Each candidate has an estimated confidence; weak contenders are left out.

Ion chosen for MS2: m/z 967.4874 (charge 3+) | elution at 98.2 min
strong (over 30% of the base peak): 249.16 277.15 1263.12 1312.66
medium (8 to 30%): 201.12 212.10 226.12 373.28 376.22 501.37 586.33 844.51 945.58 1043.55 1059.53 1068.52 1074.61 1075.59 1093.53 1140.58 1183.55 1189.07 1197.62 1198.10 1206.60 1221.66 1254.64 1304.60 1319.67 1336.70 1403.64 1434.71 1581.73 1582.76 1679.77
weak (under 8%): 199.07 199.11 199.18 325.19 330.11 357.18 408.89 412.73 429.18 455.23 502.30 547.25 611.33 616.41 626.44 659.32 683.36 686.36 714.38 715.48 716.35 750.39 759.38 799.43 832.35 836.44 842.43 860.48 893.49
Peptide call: YLVMDEADRILNMDFETEVDKILK (high)
PTMs: none; Molecular formula: C128H206N30O42S2; Matched intensity: 57%; Protein match: Probable ATP-dependent RNA helicase DDX47 (Ddx47, Q9CWX9); Residues: 170-193; Precursor neutral mass: 2899.440 Da
Fragment matches: a2 249.16 | b2 277.15 | y3 373.28 | b3 376.22 | y4 501.37 | b9++ 547.25 | y10++ 611.33 | y5 616.41 | y6 715.48 | y7 844.51 | y8 945.58 | y9 1074.61 | y20-NH3++ 1189.07 | y20++ 1197.62 | b10 1206.60 | y10 1221.66 | y21++ 1263.12 | y22++ 1312.66 | b11 1319.67 | y11 1336.70 | b14 1679.77

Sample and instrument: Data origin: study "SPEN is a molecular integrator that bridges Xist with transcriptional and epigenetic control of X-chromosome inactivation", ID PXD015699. The sample is from Mus musculus. The study asks how the Xist-binding protein SPEN mediates gene silencing during X-chromosome loss of activity in mouse embryos and embryonic stem cells. Proteomics after GFP-trap pull-down from nuclear extracts was used to identify protein partners of SPEN's SPOC domain. Sample details: material: nuclear extract; extract: GFP-trap immunoprecipitate. The protease here was trypsin. Data were collected with HCD fragmentation on Q Exactive HF-X.